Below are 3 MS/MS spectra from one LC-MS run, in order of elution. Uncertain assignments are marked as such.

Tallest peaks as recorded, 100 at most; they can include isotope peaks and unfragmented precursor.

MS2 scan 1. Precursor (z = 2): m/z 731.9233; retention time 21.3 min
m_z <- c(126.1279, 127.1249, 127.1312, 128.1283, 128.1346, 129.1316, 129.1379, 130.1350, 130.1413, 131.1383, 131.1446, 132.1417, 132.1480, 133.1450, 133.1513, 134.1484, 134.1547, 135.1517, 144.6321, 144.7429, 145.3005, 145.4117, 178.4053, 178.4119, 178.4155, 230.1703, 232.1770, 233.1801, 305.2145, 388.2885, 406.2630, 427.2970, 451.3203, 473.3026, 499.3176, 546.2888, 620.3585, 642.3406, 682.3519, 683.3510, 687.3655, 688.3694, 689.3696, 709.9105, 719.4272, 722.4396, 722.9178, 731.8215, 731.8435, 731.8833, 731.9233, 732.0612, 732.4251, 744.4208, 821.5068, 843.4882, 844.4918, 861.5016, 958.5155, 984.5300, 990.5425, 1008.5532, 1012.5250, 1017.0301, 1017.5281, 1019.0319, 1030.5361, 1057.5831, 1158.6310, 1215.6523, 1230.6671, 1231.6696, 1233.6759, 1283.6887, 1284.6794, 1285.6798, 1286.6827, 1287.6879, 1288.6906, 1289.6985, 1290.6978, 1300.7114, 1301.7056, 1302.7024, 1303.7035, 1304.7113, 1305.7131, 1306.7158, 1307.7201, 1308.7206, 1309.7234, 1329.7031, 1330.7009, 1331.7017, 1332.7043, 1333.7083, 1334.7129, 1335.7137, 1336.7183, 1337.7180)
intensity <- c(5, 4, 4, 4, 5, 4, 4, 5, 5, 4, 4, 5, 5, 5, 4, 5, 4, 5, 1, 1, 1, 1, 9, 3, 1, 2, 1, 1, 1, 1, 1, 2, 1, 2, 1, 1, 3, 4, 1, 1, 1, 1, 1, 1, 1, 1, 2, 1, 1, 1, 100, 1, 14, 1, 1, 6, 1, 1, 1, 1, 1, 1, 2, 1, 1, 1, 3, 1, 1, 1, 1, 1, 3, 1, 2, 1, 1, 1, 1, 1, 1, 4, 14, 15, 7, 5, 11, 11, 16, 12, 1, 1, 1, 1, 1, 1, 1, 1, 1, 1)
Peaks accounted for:
126.1279	reporter ion
127.1249	reporter ion
127.1312	reporter ion
128.1283	reporter ion
128.1346	reporter ion
129.1316	reporter ion
129.1379	reporter ion
130.1350	reporter ion
130.1413	reporter ion
131.1383	reporter ion
131.1446	reporter ion
132.1417	reporter ion
132.1480	reporter ion
133.1450	reporter ion
133.1513	reporter ion
134.1484	reporter ion
134.1547	reporter ion
135.1517	reporter ion
305.2145	whole tag
406.2630	b1
451.3203	y1
620.3585	b3
719.4272	b4
722.9178	precursor-H2O++
731.9233	precursor++
732.4251	precursor++ M+1
744.4208	y4
843.4882	y5
844.4918	y5 M+1
861.5016	b6
958.5155	y6
984.5300	a7
1012.5250	b7
1057.5831	y7
ID: [TMTpro]-TVDVAAEK[TMTpro] and a sodium ion in place of a proton (+21.982 Da), position not fixed by the fragments (prob. 0.40) or anything else (prob. 0.60)

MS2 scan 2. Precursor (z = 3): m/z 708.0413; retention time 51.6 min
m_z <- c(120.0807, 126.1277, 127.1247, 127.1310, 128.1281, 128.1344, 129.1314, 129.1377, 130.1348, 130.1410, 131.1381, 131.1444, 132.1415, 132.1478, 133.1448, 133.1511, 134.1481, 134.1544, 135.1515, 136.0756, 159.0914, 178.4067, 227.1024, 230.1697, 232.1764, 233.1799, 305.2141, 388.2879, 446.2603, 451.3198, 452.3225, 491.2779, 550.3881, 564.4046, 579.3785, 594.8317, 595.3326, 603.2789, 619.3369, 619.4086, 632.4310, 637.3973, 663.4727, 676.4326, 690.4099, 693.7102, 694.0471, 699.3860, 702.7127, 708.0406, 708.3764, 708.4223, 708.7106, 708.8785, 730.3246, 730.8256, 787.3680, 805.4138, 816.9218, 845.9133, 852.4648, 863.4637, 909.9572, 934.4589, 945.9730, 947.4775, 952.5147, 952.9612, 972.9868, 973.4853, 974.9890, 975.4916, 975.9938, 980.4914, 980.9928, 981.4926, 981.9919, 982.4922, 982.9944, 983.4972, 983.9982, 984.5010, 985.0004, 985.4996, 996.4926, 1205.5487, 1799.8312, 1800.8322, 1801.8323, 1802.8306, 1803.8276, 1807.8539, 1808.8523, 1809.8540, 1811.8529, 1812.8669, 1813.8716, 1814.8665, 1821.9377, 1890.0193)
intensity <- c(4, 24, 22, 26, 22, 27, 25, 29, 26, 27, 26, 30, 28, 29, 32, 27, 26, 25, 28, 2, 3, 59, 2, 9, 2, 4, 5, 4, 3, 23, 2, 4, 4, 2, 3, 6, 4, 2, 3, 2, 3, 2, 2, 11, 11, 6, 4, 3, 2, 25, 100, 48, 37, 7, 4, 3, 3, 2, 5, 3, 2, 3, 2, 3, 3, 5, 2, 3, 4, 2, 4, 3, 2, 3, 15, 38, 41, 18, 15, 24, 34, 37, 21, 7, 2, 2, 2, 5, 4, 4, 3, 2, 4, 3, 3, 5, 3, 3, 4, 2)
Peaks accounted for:
126.1277	reporter ion
127.1247	reporter ion
127.1310	reporter ion
128.1281	reporter ion
128.1344	reporter ion
129.1314	reporter ion
129.1377	reporter ion
130.1348	reporter ion
130.1410	reporter ion
131.1381	reporter ion
131.1444	reporter ion
132.1415	reporter ion
132.1478	reporter ion
133.1448	reporter ion
133.1511	reporter ion
134.1481	reporter ion
134.1544	reporter ion
135.1515	reporter ion
136.0756	immonium Y
159.0914	immonium W
305.2141	whole tag
451.3198	y1
452.3225	y1 M+1
491.2779	b2
550.3881	y2
594.8317	y8++
595.3326	y8++ M+1
619.3369	b4
663.4727	y3
708.0406	precursor+++
805.4138	b5
934.4589	b6
ID: [TMTpro]-GEAGWEGGYPEIVK[TMTpro] with a sodium ion in place of a proton (+21.982 Da) (unlocalised) (prob. 0.40) or anything else (prob. 0.60)

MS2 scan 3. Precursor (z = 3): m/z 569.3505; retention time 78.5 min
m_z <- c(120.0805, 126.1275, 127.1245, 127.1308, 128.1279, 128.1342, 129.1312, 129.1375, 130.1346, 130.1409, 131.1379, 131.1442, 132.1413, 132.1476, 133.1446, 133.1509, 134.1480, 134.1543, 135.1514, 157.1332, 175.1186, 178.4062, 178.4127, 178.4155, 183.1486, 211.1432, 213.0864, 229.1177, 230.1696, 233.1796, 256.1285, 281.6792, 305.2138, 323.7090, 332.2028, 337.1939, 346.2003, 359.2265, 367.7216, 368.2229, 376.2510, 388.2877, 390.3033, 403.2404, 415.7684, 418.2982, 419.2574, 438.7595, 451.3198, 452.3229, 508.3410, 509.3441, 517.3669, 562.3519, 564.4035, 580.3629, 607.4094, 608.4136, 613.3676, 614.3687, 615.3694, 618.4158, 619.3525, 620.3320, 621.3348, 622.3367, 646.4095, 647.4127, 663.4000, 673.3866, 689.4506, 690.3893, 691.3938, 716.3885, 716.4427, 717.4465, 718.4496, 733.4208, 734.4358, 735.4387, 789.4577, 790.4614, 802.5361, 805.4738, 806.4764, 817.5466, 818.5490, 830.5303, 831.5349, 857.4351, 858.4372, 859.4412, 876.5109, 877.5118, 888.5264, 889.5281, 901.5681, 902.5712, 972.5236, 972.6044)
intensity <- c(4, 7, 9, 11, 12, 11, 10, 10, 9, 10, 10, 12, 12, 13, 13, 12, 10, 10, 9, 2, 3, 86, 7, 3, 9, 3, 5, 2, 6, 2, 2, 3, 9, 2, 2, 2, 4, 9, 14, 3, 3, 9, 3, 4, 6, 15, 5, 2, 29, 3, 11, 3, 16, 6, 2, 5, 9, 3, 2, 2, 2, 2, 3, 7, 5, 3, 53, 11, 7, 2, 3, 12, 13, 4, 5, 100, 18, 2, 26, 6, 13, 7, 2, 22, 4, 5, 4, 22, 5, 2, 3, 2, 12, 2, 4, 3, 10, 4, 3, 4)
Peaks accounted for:
126.1275	reporter ion
127.1245	reporter ion
127.1308	reporter ion
128.1279	reporter ion
128.1342	reporter ion
129.1312	reporter ion
129.1375	reporter ion
130.1346	reporter ion
130.1409	reporter ion
131.1379	reporter ion
131.1442	reporter ion
132.1413	reporter ion
132.1476	reporter ion
133.1446	reporter ion
133.1509	reporter ion
134.1480	reporter ion
134.1543	reporter ion
135.1514	reporter ion
213.0864	int. T[Dehydrated]E
229.1177	int. VE
281.6792	y2-H2O++
305.2138	whole tag
332.2028	y3++
367.7216	y4++
368.2229	y4++ M+1
390.3033	a1
403.2404	y5++
418.2982	b1
438.7595	y6++
451.3198	y1
452.3229	y1 M+1
517.3669	b2
562.3519	y2-H2O
580.3629	y2
618.4158	a3
646.4095	b3
647.4127	b3 M+1
663.4000	y3
689.4506	a4
717.4465	b4
718.4496	b4 M+1
734.4358	y4
735.4387	y4 M+1
802.5361	a5
805.4738	y5
806.4764	y5 M+1
830.5303	b5
831.5349	b5 M+1
876.5109	y6
877.5118	y6 M+1
901.5681	b6
902.5712	b6 M+1
972.6044	b7
ID: [TMTpro]-LVEALAAAT[Dehydrated]EK[TMTpro] (prob. 0.85) or anything else (prob. 0.15)
PTMs: a TMTpro tag on the N-terminus, dehydration on T9 and a TMTpro tag on K11
Source protein: Tudor-interacting repair regulator protein (NUDT16L1, Q9BRJ7)

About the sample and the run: The biological material was derived from Homo sapiens. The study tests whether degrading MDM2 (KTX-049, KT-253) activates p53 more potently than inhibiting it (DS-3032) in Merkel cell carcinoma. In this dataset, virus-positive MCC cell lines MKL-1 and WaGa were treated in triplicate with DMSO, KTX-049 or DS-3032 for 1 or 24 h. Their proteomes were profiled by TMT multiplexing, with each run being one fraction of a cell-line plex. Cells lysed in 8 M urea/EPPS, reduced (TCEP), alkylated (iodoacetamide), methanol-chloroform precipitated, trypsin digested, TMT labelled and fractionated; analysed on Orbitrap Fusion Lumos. Enzyme used for proteolysis: trypsin. The mass spectrometer used was Orbitrap Fusion Lumos, with HCD as the fragmentation method.